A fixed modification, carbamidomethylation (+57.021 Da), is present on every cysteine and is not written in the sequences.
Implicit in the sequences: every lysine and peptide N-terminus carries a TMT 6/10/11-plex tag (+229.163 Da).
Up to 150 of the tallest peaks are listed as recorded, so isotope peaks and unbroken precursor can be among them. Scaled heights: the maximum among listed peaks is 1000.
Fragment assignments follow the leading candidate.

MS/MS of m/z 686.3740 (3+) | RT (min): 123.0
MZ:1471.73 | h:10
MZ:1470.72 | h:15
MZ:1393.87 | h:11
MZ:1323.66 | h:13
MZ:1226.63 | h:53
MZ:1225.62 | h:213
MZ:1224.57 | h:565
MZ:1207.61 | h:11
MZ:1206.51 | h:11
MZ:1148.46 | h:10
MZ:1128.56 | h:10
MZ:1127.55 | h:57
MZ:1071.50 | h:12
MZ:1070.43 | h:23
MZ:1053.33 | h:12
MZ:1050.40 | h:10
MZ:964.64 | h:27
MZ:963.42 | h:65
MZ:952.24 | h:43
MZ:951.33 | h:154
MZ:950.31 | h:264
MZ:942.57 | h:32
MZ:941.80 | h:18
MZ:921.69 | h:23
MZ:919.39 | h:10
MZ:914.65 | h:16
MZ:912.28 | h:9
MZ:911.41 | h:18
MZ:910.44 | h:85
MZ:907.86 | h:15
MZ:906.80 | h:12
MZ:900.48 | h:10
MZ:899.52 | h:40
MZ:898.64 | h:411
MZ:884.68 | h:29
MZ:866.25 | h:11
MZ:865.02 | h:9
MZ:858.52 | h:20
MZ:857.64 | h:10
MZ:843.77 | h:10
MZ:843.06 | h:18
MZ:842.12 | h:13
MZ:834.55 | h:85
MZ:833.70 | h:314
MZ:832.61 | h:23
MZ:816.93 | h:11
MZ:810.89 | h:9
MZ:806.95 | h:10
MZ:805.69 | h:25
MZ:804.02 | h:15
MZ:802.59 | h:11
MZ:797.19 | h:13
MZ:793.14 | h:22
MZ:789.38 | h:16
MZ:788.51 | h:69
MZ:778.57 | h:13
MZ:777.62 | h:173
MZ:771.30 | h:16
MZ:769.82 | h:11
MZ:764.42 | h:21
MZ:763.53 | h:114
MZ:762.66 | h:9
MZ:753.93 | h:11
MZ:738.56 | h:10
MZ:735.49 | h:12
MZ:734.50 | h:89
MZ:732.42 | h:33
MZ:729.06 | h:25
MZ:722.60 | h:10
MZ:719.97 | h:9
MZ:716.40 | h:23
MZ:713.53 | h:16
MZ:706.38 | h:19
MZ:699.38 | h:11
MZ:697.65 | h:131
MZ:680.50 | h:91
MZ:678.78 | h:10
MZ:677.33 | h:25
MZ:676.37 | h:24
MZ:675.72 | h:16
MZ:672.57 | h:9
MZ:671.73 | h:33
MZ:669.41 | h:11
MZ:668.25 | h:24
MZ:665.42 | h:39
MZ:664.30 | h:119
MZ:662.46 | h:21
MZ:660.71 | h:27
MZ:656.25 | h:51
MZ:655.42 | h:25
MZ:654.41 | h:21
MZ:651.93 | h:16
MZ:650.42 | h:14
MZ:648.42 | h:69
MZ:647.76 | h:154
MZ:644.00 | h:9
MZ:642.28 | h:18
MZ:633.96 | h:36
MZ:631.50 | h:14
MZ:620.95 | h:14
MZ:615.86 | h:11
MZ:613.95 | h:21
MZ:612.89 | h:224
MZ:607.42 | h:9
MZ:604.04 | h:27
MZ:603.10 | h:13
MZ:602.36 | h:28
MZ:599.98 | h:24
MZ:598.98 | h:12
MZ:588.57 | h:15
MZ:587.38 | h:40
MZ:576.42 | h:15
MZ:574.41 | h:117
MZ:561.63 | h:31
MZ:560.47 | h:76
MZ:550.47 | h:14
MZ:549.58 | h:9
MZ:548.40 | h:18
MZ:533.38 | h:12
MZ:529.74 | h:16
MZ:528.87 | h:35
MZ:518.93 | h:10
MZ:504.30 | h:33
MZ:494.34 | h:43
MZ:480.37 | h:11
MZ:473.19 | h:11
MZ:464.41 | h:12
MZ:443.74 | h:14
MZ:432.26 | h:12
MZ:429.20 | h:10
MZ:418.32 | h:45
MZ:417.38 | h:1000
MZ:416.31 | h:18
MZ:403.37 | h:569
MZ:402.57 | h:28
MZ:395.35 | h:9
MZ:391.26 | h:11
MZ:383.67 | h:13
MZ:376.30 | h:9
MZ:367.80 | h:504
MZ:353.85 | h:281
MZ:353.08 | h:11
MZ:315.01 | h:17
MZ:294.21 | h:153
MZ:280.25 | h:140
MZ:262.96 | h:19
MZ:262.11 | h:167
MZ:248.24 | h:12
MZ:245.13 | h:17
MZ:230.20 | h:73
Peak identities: 262.11: y2 | 504.30: y4 | 664.30: y5 | 763.53: y6 | 910.44: y7 | 1070.43: y8 | 1127.55: y9 | 1224.57: y10 | 612.89: y10²⁺ | 662.46: y11²⁺ | 587.38: b1 | 294.21: b1²⁺ | 734.50: b2 | 367.80: b2²⁺ | 417.38: b3²⁺ | 494.34: b5²⁺ | 574.41: b6²⁺ | 647.76: b7²⁺ | 697.65: b8²⁺ | 777.62: b9²⁺ | 898.64: b11²⁺ | 716.40: b2-H2O | 833.70: b3 or b10²⁺ | 680.50: parent-H2O³⁺ | 588.57: b1 M+1 | 665.42: y5 M+1 | 735.49: b2 M+1 | 764.42: y6 M+1 | 911.41: y7 M+1 | 1071.50: y8 M+1 | 1128.56: y9 M+1 | 1225.62: y10 M+1
Ranked matches: {"KFVPGCFVCLESR": "99%"}
Calculated mass: 2056.1004 Da
Mass error: -0.1 ppm
Bond coverage: 10 of 12
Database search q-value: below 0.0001
Source protein: CUB domain-containing protein 1 (CDCP1, Q9H5V8)
Location: 369-381
Order not shown by the fragments: L10-E11, S12-R13

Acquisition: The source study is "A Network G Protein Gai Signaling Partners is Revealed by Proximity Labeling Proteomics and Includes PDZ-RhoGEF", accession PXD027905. The sample derives from Homo sapiens. Enzymatic digestion was performed using trypsin. Acquired on Orbitrap Fusion with CID. Fragments were measured at unit resolution, so match them within 0.5 m/z.